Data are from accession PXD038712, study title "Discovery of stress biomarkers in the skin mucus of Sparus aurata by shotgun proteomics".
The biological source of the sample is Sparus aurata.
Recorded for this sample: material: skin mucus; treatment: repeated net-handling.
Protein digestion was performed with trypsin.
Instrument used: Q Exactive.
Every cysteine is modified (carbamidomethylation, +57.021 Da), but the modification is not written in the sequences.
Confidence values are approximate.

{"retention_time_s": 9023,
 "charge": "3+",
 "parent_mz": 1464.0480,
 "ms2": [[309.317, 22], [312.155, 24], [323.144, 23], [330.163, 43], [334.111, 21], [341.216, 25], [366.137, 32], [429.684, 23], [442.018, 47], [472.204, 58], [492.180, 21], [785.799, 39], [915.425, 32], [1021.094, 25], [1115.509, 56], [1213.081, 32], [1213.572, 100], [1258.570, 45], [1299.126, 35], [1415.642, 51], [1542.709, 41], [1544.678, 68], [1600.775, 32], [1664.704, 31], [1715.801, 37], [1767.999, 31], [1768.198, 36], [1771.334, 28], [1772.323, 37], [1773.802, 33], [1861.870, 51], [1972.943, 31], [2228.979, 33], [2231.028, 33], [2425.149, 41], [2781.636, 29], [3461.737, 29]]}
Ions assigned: y3 +CHR at 472.204, y7 at 915.425, y9 +AE at 1115.509, y13 at 1415.642, y14 +E at 1544.678, y18 at 1972.943, y23 at 2425.149, y23++ at 1213.081, y29++ at 1542.709, b3 +LES at 330.163, b3-H2O at 312.155, int LLN at 341.216
Match: LESLLNYQTMICDITGLPVANASLLDEGTAAAEAMQLCHR (0.60)